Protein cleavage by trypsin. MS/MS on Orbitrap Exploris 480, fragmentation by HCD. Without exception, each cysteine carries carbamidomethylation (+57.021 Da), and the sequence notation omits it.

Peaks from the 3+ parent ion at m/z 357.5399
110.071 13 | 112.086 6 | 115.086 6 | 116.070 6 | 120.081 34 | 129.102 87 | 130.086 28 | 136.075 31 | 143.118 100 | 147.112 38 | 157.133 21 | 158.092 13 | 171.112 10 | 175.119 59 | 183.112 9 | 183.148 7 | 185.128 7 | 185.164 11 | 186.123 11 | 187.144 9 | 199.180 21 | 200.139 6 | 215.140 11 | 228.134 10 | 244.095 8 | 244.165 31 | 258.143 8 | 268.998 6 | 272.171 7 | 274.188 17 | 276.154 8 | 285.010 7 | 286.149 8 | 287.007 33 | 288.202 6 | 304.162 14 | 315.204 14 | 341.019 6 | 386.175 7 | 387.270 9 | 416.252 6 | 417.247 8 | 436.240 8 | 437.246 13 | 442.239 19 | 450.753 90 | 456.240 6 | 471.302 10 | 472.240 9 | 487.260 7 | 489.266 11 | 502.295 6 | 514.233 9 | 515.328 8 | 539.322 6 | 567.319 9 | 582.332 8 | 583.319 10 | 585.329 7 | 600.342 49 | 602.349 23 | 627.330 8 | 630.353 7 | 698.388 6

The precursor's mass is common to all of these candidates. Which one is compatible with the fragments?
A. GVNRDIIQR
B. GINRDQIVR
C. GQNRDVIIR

Pick B, GINRDQIVR. b and y ion matches: 1 for A, 7 for B and 3 for C.

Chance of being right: 99%
Assignments:
* 112.086 = Imm-R-NH3
* 143.118 = a2
* 158.092 = y1-NH3
* 171.112 = b2
* 175.119 = y1
* 274.188 = y2
* 386.175 = internal-NRD
* 387.270 = y3
* 442.239 = y7-NH3++
* 450.753 = y7++
* 514.233 = internal-NRDQ
* 515.328 = y4
* 630.353 = y5